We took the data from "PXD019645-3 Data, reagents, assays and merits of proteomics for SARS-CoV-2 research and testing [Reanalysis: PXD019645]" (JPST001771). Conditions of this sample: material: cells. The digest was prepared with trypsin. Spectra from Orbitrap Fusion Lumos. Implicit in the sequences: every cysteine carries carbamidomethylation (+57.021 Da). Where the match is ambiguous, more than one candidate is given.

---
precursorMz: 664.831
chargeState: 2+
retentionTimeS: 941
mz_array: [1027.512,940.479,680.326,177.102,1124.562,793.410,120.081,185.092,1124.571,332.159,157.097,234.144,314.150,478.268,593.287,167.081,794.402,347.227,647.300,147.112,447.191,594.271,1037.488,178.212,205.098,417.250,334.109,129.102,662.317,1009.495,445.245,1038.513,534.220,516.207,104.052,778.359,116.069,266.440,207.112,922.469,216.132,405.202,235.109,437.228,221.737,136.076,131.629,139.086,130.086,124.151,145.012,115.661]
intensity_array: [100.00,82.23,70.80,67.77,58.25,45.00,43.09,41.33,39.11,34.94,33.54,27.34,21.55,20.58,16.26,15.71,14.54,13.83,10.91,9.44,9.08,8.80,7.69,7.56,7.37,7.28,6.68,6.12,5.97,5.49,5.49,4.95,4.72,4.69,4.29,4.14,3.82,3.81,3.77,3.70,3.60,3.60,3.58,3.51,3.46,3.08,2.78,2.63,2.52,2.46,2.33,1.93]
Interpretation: GFPSFISDMLSK
Posterior probability: 99%
Other contenders: none in contention
Modifications: none; Formula: C61H93N13O18S; Share of listed intensity explained: 83%; Cleavages seen: 9 of 11; Observed mass: 1327.647 Da; Order taken from the database: G1-F2, S7-D8
Fragment annotation:
ion	m/z
imm(M)	104.052
imm(F)	120.081
y1-H2O	129.102
y1-NH3	130.086
y1	147.112
internal-PS-CO	157.097
internal-PS-H2O	167.081
a2	177.102
internal-PS	185.092
b2	205.098
internal-SF-CO	207.112
y2-H2O	216.132
y2	234.144
internal-SF	235.109
internal-FPS-H2O	314.150
internal-FPS	332.159
internal-SDM	334.109
y3	347.227
internal-PSFI	445.245
internal-ISDM	447.191
y4	478.268
internal-PSFISD	647.300
y6-H2O	662.317
y6	680.326
y7	793.410
y8-H2O	922.469
y8	940.479
y9-H2O	1009.495
y9	1027.512
y10	1124.562